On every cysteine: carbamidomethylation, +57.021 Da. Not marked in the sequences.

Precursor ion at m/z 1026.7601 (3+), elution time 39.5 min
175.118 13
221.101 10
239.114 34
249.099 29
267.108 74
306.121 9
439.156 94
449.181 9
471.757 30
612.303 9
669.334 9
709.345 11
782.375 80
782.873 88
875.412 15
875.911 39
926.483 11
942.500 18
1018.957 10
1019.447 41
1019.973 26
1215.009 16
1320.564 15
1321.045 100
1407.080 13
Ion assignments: 175.118 y1 +R; 942.500 y8; 471.757 y8^2; 782.375 y13^2; 875.412 y15^2 +AD; 1018.957 y18^2 +GDD; 1320.564 y23^2; 267.108 b2 +HE; 439.156 b4 +GD; 249.099 b2-18; 306.121 b3-18; 239.114 a2; 782.873 y13^2 iso1
Candidates, best first:
* HEGDPDFEDGDDADFPMMDEGRQPLSR - 0.90
Calculated monoisotopic mass: 3077.2403 Da
Precursor mass error: +5.9 ppm
Share of listed intensity explained: 63%
Bonds covered: 7 of 26
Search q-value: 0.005

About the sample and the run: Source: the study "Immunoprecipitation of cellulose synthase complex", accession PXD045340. Sample: Arabidopsis thaliana. The study looks for proteins that interact with the cellulose synthase complex in Arabidopsis. It uses GFP-Trap co-immunoprecipitation from seedlings expressing YFP-CESA6 as bait, with a plasma membrane marker, LTi6b-GFP, as the control, followed by LC-MS/MS. Recorded for this sample: material: seedlings; genotype: expressing LTi6b-GFP; treatment: control bait LTi6b-GFP; time: 10 days old; extract: GFP-Trap immunoprecipitation, on-bead trypsin digest. Proteins were subjected to digestion with trypsin. Instrument: Q Exactive (fragmentation by HCD).